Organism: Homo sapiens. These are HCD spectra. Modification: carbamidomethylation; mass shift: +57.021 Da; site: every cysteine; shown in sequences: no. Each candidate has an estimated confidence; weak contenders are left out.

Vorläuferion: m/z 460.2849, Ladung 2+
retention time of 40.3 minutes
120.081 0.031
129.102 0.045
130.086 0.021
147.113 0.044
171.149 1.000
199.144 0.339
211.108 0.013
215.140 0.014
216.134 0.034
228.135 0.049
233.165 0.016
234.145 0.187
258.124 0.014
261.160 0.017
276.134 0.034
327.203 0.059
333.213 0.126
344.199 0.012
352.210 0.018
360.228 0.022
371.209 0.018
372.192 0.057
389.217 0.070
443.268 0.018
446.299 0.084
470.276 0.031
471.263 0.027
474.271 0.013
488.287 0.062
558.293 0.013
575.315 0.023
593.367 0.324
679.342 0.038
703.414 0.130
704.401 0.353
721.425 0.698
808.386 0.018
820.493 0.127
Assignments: 147.113 [y1], 234.145 [y2], 333.213 [y3], 446.299 [y4], 593.367 [y5], 721.425 [y6], 820.493 [y7], 199.144 [b2], 327.203 [b3], 474.271 [b4], 129.102 [y1-H2O], 130.086 [y1-NH3], 216.134 [y2-H2O], 215.140 [y4-NH3^2], 703.414 [y6-H2O], 704.401 [y6-NH3], 352.210 [y6-H2O^2], 171.149 [a2], 228.135 [internal VQ], 233.165 [internal FL-CO], 261.160 [internal FL], 276.134 [internal QF], 360.228 [internal FLV], 389.217 [internal QFL], 488.287 [internal VQFL], 120.081 [F immonium]
Top candidate: VVQFLVSK 0.99
Mods: none
Chemical formula: C44H74N10O11
Taxon: Homo sapiens